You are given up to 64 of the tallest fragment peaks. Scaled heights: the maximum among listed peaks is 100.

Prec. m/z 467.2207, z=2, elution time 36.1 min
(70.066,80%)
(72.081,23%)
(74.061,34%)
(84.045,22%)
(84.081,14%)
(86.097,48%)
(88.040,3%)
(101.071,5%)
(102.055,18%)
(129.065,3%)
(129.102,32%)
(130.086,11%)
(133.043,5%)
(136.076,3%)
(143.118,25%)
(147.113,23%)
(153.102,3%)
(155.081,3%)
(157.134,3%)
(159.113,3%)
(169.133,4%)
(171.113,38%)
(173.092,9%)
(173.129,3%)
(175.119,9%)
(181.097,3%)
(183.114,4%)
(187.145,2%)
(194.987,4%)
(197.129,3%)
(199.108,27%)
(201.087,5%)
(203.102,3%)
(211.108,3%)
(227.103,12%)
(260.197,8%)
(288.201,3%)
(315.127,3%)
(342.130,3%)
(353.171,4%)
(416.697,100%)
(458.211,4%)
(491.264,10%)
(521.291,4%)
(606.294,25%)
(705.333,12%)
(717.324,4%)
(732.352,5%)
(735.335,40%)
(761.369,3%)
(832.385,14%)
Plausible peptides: {"TPEDAC(+57.02)LK": 0.99}
Modified residues: carbamidomethylation on C6
Formula: C38H64N10O15S
Calculated mass: 932.4273 Da
Mass error: -0.5 ppm
Backbone bonds with an ion: 6 of 7
From protein: HSP90 family member (HSP90_1, B8C637)
Neutral mass: 932.427 Da
Assigned peaks: 70.066 (imm P), 74.061 (a1+), 84.045 (imm E-H2O), 84.081 (imm K-NH3), 86.097 (imm L/I), 88.040 (imm D), 102.055 (imm E), 129.102 (y1-H2O+), 130.086 (y1-NH3+), 133.043 (imm C(cam)), 147.113 (y1+), 171.113 (a2+), 181.097 (b2-H2O+), 199.108 (b2+), 227.103 (int. PE), 260.197 (y2+), 342.130 (int. PED), 416.697 (y7++), 458.211 (prec-H2O++), 491.264 (y4+), 606.294 (y5+), 717.324 (y6-H2O+), 735.335 (y6+), 832.385 (y7+)

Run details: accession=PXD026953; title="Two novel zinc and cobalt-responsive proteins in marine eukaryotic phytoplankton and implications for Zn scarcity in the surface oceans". Recorded for this sample: organism: Thalassiosira pseudonana; strain: CCMP1335; material: whole cells; treatment: zinc added (no cobalt); time: log phase; medium: EDTA-buffered trace metal seawater medium. The peptides result from digestion with trypsin. MS/MS acquired on Q Exactive.